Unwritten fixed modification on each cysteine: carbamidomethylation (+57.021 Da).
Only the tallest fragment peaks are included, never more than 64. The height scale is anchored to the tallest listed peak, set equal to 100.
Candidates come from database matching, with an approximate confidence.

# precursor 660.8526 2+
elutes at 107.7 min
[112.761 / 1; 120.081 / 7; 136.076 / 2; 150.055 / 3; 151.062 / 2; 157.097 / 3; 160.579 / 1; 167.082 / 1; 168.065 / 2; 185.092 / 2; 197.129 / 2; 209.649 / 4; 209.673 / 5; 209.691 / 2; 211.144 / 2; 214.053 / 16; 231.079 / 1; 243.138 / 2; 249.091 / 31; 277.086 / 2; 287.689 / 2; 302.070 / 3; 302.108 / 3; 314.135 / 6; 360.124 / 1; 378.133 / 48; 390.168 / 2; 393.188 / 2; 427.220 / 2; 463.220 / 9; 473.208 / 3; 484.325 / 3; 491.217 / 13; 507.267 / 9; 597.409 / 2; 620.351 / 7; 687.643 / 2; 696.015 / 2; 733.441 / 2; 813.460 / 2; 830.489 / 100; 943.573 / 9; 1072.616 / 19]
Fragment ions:
| m/z | ion |
|---|---|
| 507.267 | y4 |
| 620.351 | y5 +I |
| 733.441 | y6 +I |
| 830.489 | y7 +P |
| 943.573 | y8 +L |
| 1072.616 | y9 +E |
| 249.091 | b2 +TM(+15.99) |
| 378.133 | b3 +E |
| 491.217 | b4 +L |
| 813.460 | y7-NH3 |
| 185.092 | b2-CH4SO |
| 231.079 | b2-H2O |
| 314.135 | b3-CH4SO |
| 360.124 | b3-H2O |
| 427.220 | b4-CH4SO |
| 473.208 | b4-H2O |
| 463.220 | a4 |
| 211.144 | internal LP |
| 277.086 | internal M(+15.99)E |
| 390.168 | internal M(+15.99)EL |
| 120.081 | immonium F |
Top hit: TM(+15.99)ELPIIANFR
How sure: confident
Also possible: none
Modified residues: oxidation on M2
Monoisotopic mass: 1319.6908 Da
Mass error: -0.1 ppm
Intensity explained: 82%
Bond coverage: 6 of 10
From protein: DNA-directed RNA polymerase subunit beta' (rpoC, A0A3Q8CS41)
Position in protein: 760-770
Residues whose order the peaks leave open: T1-M2, A8-R11

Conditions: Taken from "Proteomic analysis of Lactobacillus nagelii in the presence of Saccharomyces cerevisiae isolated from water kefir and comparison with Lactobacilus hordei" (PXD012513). The sample: organism: Liquorilactobacillus hordei; strain: TMW 1.1822; material: whole culture cells; treatment: none (single culture); time: 10 hour; medium: water kefir medium. Digestion enzyme: trypsin. Fragmentation was carried out by HCD, with Q Exactive HF as the instrument.